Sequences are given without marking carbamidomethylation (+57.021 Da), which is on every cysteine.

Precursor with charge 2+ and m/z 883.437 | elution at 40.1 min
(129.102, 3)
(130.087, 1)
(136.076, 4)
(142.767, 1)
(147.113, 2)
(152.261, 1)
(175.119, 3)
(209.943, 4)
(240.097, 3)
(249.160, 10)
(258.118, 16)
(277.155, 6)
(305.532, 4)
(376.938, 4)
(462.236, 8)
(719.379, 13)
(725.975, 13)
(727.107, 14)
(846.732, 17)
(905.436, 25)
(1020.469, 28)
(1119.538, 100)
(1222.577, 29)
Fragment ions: y1 (147.113), y3 (462.236), y5 (719.379), y7 (905.436), y8 (1020.469), y9 (1119.538), b2 (277.155), y1-H2O (129.102), y1-NH3 (130.087), a2 (249.160), Y immonium (136.076)
Matches:
#1 YIEQLVDADEKWEK | 0.99
Modifications: none
Calculated monoisotopic mass: 1764.8570 Da
Explained intensity: 65%
Taxon: Chlamydomonas reinhardtii
Order not shown by the fragments: Y1-I2, E3-L5, A8-D9, E10-K11, W12-E13

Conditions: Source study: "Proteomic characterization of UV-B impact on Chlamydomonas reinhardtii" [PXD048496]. Sample origin: Chlamydomonas reinhardtii. The sample: material: cells, membrane-enriched pellet; treatment: UV-B; time: 16 h; medium: High Salt Medium. The protein sample was treated with trypsin for digestion. The mass spectrometer used for acquisition was Q Exactive HF.